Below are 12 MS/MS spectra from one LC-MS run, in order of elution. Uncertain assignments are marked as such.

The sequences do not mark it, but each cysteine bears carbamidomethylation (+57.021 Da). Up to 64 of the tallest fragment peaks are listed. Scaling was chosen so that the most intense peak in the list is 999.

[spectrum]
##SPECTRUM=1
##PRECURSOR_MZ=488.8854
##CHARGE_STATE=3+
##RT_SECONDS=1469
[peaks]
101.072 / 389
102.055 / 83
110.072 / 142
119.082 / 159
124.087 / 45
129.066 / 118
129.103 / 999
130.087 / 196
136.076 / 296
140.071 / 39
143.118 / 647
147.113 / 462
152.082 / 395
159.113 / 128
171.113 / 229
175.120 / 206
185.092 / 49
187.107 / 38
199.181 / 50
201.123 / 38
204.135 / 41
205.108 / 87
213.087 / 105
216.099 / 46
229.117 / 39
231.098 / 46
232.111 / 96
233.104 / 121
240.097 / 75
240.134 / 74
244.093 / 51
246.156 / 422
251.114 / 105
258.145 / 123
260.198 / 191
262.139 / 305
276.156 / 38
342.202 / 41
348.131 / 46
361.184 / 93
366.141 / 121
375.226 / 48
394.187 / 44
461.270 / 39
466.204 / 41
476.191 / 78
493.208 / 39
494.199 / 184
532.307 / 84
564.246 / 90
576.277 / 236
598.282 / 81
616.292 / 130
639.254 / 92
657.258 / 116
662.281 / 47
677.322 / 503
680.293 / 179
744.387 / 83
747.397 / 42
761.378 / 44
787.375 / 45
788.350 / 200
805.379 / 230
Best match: (ac)-HADQYKEQM(ox)EK (prob. 90%)
Bond coverage: 7 of 10
Peak labels: Q immonium 101.072 | E immonium 102.055 | H immonium 110.072 | y1-18 129.103 | y1-17 130.087 | Y immonium 136.076 | y1 147.113 | a1 152.082 | b2-18 233.104 | b2 251.114 | y2-18 258.145 | y2 276.156 | b3-18 348.131 | b3 366.141 | a4 466.204 | b4-18 476.191 | b4 494.199 | y5-64 616.292 | b5-18 639.254 | b5 657.258 | y5-18 662.281 | y5 680.293 | y6-64 744.387

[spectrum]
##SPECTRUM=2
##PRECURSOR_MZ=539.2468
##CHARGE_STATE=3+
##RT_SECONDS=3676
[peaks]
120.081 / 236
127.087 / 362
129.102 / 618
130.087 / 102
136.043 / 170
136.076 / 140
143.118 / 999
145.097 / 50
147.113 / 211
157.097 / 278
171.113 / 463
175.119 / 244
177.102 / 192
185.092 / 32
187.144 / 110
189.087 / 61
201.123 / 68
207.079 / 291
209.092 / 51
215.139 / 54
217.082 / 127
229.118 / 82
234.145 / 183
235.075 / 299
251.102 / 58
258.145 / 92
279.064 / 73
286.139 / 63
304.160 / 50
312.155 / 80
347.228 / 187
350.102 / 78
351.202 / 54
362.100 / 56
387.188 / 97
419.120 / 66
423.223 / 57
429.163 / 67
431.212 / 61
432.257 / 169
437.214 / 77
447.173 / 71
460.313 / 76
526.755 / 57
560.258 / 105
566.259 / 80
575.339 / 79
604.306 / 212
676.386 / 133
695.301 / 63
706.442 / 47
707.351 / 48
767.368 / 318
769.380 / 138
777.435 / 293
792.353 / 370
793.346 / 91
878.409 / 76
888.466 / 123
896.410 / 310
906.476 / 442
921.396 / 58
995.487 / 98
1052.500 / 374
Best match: AM(diox)DTLGVEYGDKER (prob. 90%)
Bond coverage: 10 of 13
Peak labels: Y immonium 136.076 | y1 175.119 | a2 207.079 | b2 235.075 | internal GVE 286.139 | y2 304.160 | b3 350.102 | internal DTLG 387.188 | y3 432.257 | y9^2 526.755 | y5 604.306 | y6 767.368 | y7-18 878.409 | y7 896.410 | y8 995.487 | y9 1052.500

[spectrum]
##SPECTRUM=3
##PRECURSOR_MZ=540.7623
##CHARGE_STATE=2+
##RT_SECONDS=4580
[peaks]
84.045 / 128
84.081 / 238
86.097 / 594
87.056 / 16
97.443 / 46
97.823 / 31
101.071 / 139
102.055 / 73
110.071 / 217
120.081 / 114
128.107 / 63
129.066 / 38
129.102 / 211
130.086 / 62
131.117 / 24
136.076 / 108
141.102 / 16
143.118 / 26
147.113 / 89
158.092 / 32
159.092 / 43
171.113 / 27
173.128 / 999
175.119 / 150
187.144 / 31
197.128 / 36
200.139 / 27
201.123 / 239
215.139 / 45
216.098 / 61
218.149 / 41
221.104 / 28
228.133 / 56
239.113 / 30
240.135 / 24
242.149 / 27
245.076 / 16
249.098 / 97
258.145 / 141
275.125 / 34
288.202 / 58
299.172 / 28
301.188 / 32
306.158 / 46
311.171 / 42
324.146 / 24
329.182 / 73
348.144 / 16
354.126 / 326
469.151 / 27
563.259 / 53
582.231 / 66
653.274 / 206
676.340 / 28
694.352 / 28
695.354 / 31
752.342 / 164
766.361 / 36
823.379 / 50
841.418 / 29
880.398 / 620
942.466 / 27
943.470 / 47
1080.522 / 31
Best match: K(ac)SADDFIDK (prob. 20%); (ac)-KSADDFIDK (prob. 5%)
Peak labels, assuming the first: K-17 immonium 84.081 | L/I immonium 86.097 | F immonium 120.081 | y1-18 129.102 | y1-17 130.086 | a1 143.118 | y1 147.113 | b2-18 240.135 | b2 258.145 | a3 301.188 | b3-18 311.171 | b3 329.182 | y6 752.342 | y7 823.379 | precursor 1080.522

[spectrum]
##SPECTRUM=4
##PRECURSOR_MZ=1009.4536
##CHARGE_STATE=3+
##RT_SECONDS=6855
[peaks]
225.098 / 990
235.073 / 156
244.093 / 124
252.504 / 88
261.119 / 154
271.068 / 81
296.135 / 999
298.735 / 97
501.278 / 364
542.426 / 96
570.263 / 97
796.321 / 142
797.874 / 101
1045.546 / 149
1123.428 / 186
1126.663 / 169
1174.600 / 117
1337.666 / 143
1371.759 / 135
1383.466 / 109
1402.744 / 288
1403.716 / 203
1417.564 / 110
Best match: SHALCQ(deam)ISAGSRPLEFFPDDDCTSSAR selected as M+1 (prob. 40%); SHALCQISAGSRPLEFFPDDDCTSSAR selected as M+2 (prob. 20%)
Peak labels, assuming the first: b2 225.098 | b3 296.135 | y7 796.321 | y10 1123.428 | y12 1417.564

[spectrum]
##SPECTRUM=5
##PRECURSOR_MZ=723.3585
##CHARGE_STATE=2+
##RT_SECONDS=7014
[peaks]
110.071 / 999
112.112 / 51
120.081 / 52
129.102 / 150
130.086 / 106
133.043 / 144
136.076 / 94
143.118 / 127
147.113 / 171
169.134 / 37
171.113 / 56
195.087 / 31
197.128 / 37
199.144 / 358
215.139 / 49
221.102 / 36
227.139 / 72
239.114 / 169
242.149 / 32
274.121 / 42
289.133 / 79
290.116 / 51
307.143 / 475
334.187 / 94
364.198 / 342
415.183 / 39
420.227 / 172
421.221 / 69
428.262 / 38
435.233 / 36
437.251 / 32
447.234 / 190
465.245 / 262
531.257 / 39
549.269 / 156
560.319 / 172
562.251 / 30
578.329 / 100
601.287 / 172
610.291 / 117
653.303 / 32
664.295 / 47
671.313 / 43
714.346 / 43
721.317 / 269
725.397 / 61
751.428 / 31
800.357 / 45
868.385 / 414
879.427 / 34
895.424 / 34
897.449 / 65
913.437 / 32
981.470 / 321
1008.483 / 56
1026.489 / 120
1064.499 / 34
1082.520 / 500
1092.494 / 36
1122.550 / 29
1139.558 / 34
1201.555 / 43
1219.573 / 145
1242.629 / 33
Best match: (+26)-SLHTLFGDELCK (prob. 90%)
Bond coverage: 10 of 11
Peak labels: H immonium 110.071 | F immonium 120.081 | y1-18 129.102 | y1-17 130.086 | C(cam) immonium 133.043 | y1 147.113 | internal TL-18 197.128 | a2 199.144 | internal TL 215.139 | internal HT-18 221.102 | b2 227.139 | internal HT 239.114 | internal LC 274.121 | y2-18 289.133 | y2-17 290.116 | y2 307.143 | b3 364.198 | internal GDEL 415.183 | y3 420.227 | a4 437.251 | b4-18 447.234 | b4 465.245 | y4-18 531.257 | y4 549.269 | b5-18 560.319 | b5 578.329 | y10-18^2 601.287 | y10^2 610.291 | y5 664.295 | precursor-18^2 714.346 | y6 721.317 | b6 725.397 | y7 868.385 | b8-18 879.427 | b8 897.449 | y8 981.470 | b9-18 1008.483 | b9 1026.489 | y9-18 1064.499 | y9 1082.520 | y10-18 1201.555 | y10 1219.573

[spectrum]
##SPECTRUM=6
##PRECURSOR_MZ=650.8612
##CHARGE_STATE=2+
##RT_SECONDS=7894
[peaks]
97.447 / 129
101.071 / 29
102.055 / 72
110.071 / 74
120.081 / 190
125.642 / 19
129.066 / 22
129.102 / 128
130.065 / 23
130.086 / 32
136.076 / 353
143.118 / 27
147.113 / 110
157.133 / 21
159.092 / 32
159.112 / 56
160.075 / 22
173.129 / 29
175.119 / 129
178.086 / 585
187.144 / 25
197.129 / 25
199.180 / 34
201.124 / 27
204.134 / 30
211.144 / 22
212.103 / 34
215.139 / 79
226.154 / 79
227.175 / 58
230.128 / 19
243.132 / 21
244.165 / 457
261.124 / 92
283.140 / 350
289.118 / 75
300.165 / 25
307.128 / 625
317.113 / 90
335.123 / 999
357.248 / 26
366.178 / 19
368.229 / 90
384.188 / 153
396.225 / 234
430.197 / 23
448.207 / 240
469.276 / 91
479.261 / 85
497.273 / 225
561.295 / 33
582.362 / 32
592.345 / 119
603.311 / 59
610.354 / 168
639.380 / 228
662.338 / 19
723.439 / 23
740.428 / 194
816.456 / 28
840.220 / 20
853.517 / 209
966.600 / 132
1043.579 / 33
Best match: (ac)-YEILTPNAIPK (prob. 80%)
Peak labels: E immonium 102.055 | y1-18 129.102 | y1-17 130.086 | Y immonium 136.076 | y1 147.113 | a1 178.086 | internal LT-28 187.144 | internal LT-18 197.129 | internal IL-28 199.180 | internal IP 211.144 | internal PN 212.103 | internal LT 215.139 | y2-18 226.154 | internal IL 227.175 | internal EI 243.132 | y2 244.165 | internal PNA 283.140 | a2 307.128 | b2-18 317.113 | b2 335.123 | y3 357.248 | internal TPNA 384.188 | internal PNAI 396.225 | b3-18 430.197 | b3 448.207 | b4 561.295 | y6 639.380 | b5 662.338 | y7 740.428 | y8 853.517 | y9 966.600

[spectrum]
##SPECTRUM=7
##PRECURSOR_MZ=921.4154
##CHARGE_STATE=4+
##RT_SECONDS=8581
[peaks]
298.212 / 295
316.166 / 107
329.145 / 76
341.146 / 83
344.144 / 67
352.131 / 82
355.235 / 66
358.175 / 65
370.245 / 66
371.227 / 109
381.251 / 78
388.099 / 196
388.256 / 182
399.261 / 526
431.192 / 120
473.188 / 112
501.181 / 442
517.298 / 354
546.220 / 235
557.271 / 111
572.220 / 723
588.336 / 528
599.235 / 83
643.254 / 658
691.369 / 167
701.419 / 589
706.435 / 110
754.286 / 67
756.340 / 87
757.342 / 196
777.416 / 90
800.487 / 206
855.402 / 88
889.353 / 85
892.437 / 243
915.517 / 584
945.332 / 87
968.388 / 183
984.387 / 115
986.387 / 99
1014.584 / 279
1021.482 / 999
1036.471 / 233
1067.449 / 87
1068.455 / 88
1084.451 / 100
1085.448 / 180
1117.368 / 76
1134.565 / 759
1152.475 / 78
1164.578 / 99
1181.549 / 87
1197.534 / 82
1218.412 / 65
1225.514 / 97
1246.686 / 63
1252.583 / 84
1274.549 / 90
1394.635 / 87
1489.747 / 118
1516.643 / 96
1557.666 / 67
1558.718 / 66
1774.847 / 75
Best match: KSFVESVDEIPFADDVEDTYDDKTEDSSLQEK selected as M+2 (prob. 90%)
Bond coverage: 11 of 31
Peak labels: internal PFA 316.166 | internal VDE 344.144 | internal PFAD 431.192 | y4 517.298 | internal PFADD 546.220 | y6 691.369 | b7 777.416 | b8 892.437 | b9 1021.482 | y9 1036.471 | b10 1134.565 | y10 1164.578 | y21^2 1225.514 | y12 1394.635 | y13 1557.666

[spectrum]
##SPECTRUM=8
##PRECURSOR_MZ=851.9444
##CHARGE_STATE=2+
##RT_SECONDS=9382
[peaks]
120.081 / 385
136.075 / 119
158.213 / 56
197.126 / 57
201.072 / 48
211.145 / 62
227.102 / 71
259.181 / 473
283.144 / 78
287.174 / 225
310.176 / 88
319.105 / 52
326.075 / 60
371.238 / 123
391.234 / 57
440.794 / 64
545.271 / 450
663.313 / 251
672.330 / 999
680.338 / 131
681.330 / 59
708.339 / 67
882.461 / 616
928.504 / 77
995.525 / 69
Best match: (+26)-FLSNGYIPIPGQQDK (prob. 40%)
Peak labels: F immonium 120.081 | Y immonium 136.075 | internal IP 211.145 | a2 259.181 | b2 287.174 | b5 545.271 | y6 672.330 | a6 680.338 | b6 708.339 | y8 882.461

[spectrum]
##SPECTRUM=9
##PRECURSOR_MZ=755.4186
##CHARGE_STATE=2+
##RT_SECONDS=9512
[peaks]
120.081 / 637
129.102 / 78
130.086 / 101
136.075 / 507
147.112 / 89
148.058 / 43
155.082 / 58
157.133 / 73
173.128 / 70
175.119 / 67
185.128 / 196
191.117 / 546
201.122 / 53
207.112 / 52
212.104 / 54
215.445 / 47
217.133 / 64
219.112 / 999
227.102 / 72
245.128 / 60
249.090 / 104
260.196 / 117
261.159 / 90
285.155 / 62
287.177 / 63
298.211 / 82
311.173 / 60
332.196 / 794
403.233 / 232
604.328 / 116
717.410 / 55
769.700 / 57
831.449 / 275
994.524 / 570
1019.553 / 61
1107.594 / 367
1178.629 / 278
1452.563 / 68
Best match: AFLALYNLTQDLK (prob. 99%)
Bond coverage: 9 of 12
Peak labels: F immonium 120.081 | y1-18 129.102 | y1-17 130.086 | Y immonium 136.075 | y1 147.112 | internal LA-28 157.133 | internal LA 185.128 | a2 191.117 | b2 219.112 | y2 260.196 | internal FL 261.159 | internal LAL 298.211 | b3 332.196 | b4 403.233 | y5 604.328 | y6 717.410 | y7 831.449 | y8 994.524 | y9 1107.594 | y10 1178.629

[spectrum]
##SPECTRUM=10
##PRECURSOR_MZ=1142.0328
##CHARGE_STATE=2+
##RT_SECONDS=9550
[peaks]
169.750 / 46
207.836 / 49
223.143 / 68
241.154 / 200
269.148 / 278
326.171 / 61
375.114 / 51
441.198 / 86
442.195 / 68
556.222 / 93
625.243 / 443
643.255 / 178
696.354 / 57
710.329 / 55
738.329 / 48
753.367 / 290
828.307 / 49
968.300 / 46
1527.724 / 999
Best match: (+26)-ELGDDSLPSSQFLDGMNYLR (prob. 40%)
Peak labels: a2 241.154 | b2 269.148 | b3 326.171 | internal GDDS 375.114 | b4 441.198 | b5 556.222 | b6-18 625.243 | b6 643.255 | y5 696.354 | b7-18 738.329 | y6 753.367 | y13 1527.724

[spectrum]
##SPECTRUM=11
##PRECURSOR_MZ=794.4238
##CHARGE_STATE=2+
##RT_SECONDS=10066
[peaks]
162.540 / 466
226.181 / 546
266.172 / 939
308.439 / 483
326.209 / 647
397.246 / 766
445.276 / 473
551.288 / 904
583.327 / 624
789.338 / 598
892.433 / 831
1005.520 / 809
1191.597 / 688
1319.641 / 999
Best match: (ac)-ILGAWLAEETSSLR (prob. 40%)
Peak labels: b3 326.209 | b4 397.246 | b5 583.327 | y8 892.433 | y9 1005.520 | y10 1191.597 | y12 1319.641

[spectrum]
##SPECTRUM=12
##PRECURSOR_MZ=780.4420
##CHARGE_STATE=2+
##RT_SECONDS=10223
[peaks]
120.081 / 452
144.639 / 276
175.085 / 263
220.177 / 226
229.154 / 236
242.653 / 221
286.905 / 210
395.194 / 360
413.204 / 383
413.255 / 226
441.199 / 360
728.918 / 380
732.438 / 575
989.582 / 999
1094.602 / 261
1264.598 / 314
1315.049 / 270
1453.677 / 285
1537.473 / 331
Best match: unassigned

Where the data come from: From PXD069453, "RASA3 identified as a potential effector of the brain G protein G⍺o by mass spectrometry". This one is from Mus musculus. The study asks whether activated Gαo directly binds effector proteins in the brain. Gαo complexes were immunopurified from mouse brain lysates pretreated with GDP or GTPγS, with control IgG immunoprecipitations as negative controls, in triplicate, and analysed by LC-MS/MS to find proteins enriched with active Gαo. Sample details: material: whole brain lysate immunoprecipitate; treatment: anti-Gαo IP, GTPγS; dose: 100 µM nucleotide; extract: gel plug in-gel tryptic digest. Enzyme: trypsin. Instrument: Q Exactive Plus, HCD.